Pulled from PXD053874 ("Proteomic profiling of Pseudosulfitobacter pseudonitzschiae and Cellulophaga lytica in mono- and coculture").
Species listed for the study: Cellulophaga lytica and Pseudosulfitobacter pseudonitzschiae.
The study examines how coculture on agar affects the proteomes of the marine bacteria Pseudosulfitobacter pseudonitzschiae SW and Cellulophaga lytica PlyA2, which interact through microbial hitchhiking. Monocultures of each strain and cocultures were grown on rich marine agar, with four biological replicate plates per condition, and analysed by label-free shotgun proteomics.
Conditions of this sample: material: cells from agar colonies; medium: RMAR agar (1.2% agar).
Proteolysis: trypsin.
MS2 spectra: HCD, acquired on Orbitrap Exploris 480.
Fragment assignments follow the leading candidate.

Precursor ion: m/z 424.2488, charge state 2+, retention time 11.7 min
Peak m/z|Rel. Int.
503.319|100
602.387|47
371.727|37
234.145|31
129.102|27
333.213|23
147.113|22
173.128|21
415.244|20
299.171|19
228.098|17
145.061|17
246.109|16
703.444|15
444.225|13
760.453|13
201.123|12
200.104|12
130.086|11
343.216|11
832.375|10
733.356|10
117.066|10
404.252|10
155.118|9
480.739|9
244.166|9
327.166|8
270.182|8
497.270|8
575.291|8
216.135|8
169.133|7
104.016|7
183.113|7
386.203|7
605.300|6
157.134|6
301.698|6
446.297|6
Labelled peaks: 147.113 -> y1 +K, 234.145 -> y2 +S, 333.213 -> y3 +V, 446.297 -> y4 +I, 503.319 -> y5 +G, 602.387 -> y6 +V, 301.698 -> y6(2+), 760.453 -> y8 +GT, 145.061 -> b2 +SG, 246.109 -> b3 +T, 129.102 -> y1-H2O, 130.086 -> y1-NH3, 216.135 -> y2-H2O, 343.216 -> y7-H2O(2+), 371.727 -> y8-H2O(2+), 228.098 -> b3-H2O, 327.166 -> b4-H2O, 497.270 -> b6-H2O, 117.066 -> a2, 415.244 -> prec-H2O(2+), 173.128 -> internal TV-CO, 183.113 -> internal TV-H2O, 201.123 -> internal TV, 270.182 -> internal VGI
Suggested sequence: SGTVGIVSK [0.99]
Molecular formula: C36H66N10O13 | Error: +2.3 ppm | Backbone bonds with an ion: 8 of 8 | Protein match: Succinate--CoA ligase [ADP-forming] subunit alpha (sucD, F0RCP9) | Species: Cellulophaga lytica | Residues whose order the peaks leave open: none